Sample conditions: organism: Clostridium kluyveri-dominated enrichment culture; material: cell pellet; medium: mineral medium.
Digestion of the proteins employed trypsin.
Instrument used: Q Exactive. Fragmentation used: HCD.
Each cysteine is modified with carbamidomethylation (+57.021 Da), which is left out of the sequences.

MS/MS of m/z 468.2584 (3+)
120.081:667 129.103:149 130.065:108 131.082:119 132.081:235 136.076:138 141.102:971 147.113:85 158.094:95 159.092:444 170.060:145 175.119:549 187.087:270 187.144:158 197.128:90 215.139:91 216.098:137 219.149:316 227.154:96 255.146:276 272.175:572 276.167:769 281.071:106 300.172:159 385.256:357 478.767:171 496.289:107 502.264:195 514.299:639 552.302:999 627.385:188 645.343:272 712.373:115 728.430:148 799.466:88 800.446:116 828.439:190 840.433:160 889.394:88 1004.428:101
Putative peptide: LWFVQARPETR, very high, 99%
Modifications: none | Chemical formula: C65H99N19O16 | Theoretical neutral mass: 1401.7517 Da | Mass error: +1.2 ppm | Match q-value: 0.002 | Neutral mass: 1401.753 Da
Identified fragments: 120.081: imm. F, 158.094: y1-NH3, 159.092: imm. W, 175.119: y1, 272.175: a2, 276.167: y2, 300.172: b2, 478.767: y8²⁺, 502.264: y4, 552.302: y9²⁺, 645.343: y10²⁺, 712.373: y6-NH3, 840.433: y7-NH3